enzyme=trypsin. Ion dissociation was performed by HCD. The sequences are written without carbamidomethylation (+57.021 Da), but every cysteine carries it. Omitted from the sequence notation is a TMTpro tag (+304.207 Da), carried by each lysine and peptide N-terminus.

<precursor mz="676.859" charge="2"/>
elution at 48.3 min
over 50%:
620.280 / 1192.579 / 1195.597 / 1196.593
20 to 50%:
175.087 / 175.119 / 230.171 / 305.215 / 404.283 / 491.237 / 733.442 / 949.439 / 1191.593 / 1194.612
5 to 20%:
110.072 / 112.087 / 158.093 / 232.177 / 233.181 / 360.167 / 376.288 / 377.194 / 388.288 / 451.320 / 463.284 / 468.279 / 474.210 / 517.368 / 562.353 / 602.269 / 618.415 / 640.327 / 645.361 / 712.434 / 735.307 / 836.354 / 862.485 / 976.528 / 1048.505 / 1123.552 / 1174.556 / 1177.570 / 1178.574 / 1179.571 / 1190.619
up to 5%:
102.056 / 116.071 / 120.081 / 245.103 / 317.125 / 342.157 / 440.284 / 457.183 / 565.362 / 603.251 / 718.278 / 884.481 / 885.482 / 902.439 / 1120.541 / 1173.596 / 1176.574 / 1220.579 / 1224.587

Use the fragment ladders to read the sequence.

Precursor neutral mass is 1351.703 Da (m/z 676.859, charge state 2+).

y-ion ladder, read starting at the C-terminus, from H2O plus a proton (19.018):
y1 175.119: +156.101 = R
y(n) 377.194: +202.075 = a gap that may be A + M, or D + S (this step gives no order)
y(n) 491.237: +114.043 = N
y(n) 620.280: +129.043 = E
y(n) 735.307: +115.027 = D
y(n) 836.354: +101.047 = T
y(n) 949.439: +113.085 = L/I
Interval from the last y ion to the full peptide (MH+): 403.27 = V with the terminal +304.21

Beginning at a proton (1.007), read the b ions from the N-terminus:
b1 404.283: +403.276 = V with the terminal +304.21
b2 517.368: +113.085 = L/I
b3 618.415: +101.047 = T
b4 733.442: +115.027 = D
b5 862.485: +129.043 = E
b6 976.528: +114.043 = N
Gap between the last b ion and the whole peptide (MH+, less water): 358.17 = an unassigned stretch

Putting the steps together: VLTDEN{202.075}R. This is not a full sequence. Mass does not tell L from I, so L stands for either.

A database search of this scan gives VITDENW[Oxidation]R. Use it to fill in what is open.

W[Oxidation] weighs 202.074, for the gap of 202.075.
Peptide mass: 1351.706 Da (calculated).

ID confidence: 0.90
Matched peaks:
m/z 102.056: E immonium
m/z 112.087: R-NH3 immonium
m/z 158.093: y1-NH3
m/z 175.119: y1
m/z 305.215: intact tag
m/z 317.125: int. NW[Oxidation]
m/z 360.167: y2-NH3
m/z 376.288: a1
m/z 377.194: y2
m/z 404.283: b1
m/z 474.210: y3-NH3
m/z 491.237: y3
m/z 517.368: b2
m/z 602.269: y4-H2O
m/z 603.251: y4-NH3
m/z 618.415: b3
m/z 620.280: y4
m/z 718.278: y5-NH3
m/z 733.442: b4
m/z 735.307: y5
m/z 836.354: y6
m/z 862.485: b5
m/z 949.439: y7
m/z 976.528: b6